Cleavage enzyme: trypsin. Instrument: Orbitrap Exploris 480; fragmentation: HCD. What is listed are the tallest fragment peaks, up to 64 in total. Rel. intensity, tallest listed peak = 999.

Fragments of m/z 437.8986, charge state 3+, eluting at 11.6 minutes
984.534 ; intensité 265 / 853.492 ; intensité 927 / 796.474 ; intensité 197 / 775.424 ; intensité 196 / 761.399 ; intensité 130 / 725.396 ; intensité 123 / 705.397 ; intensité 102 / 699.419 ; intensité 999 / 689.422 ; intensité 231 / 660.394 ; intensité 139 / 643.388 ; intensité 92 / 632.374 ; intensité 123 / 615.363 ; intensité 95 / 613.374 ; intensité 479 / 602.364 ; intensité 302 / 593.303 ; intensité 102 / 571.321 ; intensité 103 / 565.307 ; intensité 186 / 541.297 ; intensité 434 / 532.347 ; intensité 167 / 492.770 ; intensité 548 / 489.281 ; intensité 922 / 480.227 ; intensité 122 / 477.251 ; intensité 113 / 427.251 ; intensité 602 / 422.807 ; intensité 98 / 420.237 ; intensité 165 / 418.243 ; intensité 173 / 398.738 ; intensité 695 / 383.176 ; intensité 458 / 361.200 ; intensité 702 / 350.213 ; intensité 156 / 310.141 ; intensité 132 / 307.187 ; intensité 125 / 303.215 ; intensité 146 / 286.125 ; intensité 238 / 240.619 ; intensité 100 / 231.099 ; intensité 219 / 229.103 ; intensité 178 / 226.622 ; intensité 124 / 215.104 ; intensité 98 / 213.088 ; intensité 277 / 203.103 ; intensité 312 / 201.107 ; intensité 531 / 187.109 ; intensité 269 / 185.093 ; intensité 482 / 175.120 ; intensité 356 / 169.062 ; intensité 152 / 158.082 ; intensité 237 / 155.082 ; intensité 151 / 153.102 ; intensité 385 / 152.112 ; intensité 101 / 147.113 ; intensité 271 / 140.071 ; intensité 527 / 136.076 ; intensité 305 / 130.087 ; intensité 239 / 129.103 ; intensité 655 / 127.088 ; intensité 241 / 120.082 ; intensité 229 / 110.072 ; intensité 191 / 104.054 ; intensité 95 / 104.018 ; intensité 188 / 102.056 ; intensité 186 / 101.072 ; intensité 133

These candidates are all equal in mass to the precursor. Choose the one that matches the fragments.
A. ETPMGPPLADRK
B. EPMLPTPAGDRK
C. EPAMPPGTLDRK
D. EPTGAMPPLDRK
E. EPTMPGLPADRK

A
Matched b and y ions by option: 16 for A, 4 for B, 5 for C, 6 for D and 11 for E.

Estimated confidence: 0.99
Identified fragments:
- a1, 102.056
- immonium M, 104.054
- int. GP-CO, 127.088
- y1-H2O, 129.103
- y1-NH3, 130.087
- y1, 147.113
- y2 2+, 152.112
- int. GP, 155.082
- int. PM-CO, 201.107
- a2, 203.103
- b2-H2O, 213.088
- int. PM, 229.103
- b2, 231.099
- int. PMG, 286.125
- y2, 303.215
- b3-H2O, 310.141
- y6 2+, 350.213
- y10 3+, 361.200
- int. PMGP, 383.176
- y7 2+, 398.738
- y3, 418.243
- y8 2+, 427.251
- int. PMGPP, 480.227
- y4, 489.281
- y9 2+, 492.770
- y10 2+, 541.297
- y5, 602.364
- y6, 699.419
- y7, 796.474
- y8, 853.492
- y9, 984.534